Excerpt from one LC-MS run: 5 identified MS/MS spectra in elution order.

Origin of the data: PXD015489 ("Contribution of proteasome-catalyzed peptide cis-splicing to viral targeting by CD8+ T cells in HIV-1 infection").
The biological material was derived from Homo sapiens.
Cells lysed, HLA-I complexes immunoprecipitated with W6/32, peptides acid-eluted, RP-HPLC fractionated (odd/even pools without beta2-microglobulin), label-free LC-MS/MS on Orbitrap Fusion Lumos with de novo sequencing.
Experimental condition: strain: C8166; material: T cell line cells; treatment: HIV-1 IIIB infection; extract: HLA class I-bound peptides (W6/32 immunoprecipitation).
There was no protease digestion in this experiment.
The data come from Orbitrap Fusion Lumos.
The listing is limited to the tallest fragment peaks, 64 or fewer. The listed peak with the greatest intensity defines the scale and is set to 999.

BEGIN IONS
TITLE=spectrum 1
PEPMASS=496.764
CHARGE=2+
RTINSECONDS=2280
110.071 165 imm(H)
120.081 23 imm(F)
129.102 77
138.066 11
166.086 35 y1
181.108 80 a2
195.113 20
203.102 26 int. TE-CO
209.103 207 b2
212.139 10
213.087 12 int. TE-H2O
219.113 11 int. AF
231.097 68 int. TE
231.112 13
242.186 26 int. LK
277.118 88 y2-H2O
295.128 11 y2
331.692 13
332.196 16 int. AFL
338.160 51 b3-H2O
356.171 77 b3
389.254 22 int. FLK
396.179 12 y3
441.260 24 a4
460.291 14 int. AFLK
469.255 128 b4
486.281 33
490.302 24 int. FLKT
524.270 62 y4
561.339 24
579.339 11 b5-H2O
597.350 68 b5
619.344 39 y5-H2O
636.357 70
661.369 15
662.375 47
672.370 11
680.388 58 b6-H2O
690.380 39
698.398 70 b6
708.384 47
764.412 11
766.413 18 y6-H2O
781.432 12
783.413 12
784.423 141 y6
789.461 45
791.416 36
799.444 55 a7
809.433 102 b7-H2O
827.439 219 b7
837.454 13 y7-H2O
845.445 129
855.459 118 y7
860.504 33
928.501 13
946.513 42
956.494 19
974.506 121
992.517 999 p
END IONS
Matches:
#1 HAFLKTEF (prob. 99%)
Modifications: none
Calculated monoisotopic mass: 991.5127 Da
Bond coverage: 7 of 7
From protein: Regulator of G-protein signaling 16 (RGS16, O15492)
Precursor neutral mass: 991.513 Da
Order not fixed by the main ion series: none

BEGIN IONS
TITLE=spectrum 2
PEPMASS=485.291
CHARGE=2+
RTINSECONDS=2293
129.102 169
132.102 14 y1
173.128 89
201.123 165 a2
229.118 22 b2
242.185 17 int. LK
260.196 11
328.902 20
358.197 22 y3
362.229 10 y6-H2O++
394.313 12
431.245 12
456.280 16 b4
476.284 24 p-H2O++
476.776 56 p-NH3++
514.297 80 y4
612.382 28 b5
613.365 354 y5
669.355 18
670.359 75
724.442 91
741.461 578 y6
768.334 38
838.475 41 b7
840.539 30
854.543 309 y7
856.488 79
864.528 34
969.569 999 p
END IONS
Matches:
#1 DLKVRPEL (prob. 99%)
Modifications: none
Calculated monoisotopic mass: 968.5655 Da
Bond coverage: 6 of 7
From protein: BLOC-2 complex member HPS5 (HPS5, Q9UPZ3)
Precursor neutral mass: 968.567 Da
Order not fixed by the main ion series: P6-E7

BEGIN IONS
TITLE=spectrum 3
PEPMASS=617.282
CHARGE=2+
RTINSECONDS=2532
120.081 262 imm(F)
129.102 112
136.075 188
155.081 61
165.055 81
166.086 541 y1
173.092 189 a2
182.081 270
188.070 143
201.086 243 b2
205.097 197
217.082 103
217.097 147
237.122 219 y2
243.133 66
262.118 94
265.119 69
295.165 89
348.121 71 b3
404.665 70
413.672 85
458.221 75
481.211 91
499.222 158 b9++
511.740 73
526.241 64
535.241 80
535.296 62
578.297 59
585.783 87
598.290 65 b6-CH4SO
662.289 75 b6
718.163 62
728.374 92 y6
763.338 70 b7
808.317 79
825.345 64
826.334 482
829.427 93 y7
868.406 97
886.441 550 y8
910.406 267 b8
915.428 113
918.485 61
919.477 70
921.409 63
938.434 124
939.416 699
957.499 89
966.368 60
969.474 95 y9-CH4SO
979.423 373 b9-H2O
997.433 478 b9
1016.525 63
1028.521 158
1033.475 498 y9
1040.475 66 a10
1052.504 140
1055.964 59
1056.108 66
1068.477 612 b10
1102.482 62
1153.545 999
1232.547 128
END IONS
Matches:
#1 AEM[Oxidation]GTRTFSAF (prob. 99%)
Modifications: oxidation on M3
Calculated monoisotopic mass: 1232.5496 Da
Bond coverage: 9 of 10
From protein: UDP-glucose:glycoprotein glucosyltransferase 2 (UGGT2, Q9NYU1)
Precursor neutral mass: 1232.549 Da
Order not fixed by the main ion series: A1-E2

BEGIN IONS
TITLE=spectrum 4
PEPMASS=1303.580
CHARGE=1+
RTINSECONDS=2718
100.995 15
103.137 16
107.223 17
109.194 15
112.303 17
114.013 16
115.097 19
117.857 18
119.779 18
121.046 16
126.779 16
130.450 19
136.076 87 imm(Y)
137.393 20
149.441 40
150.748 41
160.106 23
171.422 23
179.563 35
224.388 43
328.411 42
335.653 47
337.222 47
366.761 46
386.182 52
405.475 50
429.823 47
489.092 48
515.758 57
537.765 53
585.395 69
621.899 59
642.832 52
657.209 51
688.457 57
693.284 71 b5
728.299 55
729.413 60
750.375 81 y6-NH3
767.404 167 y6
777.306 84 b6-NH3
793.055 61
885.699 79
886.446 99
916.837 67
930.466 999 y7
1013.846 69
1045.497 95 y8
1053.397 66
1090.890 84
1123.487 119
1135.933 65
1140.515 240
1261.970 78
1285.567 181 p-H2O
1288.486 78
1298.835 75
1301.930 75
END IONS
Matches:
#1 EEDYRTLTNY (prob. 90%)
Modifications: none
Calculated monoisotopic mass: 1302.5728 Da
Bond coverage: 4 of 9
From protein: Chromodomain-helicase-DNA-binding protein 4 (CHD4, Q14839)
Precursor neutral mass: 1302.573 Da
Order not fixed by the main ion series: T6-Y10

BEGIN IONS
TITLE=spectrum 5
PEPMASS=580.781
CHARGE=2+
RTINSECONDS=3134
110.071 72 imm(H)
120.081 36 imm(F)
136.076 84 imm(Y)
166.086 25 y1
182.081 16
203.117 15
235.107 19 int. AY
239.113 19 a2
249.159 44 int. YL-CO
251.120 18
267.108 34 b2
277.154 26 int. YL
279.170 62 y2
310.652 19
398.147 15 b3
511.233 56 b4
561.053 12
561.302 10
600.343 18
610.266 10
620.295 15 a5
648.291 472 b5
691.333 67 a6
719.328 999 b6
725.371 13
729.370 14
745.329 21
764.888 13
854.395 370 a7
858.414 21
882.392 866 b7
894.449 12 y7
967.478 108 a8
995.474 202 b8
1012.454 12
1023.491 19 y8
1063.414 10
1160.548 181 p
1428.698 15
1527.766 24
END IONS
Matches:
#1 HEMIHAYLF (prob. 99%)
Modifications: none
Calculated monoisotopic mass: 1159.5485 Da
Bond coverage: 8 of 8
From protein: DNA-dependent metalloprotease SPRTN (SPRTN, Q9H040)
Precursor neutral mass: 1159.547 Da
Order not fixed by the main ion series: none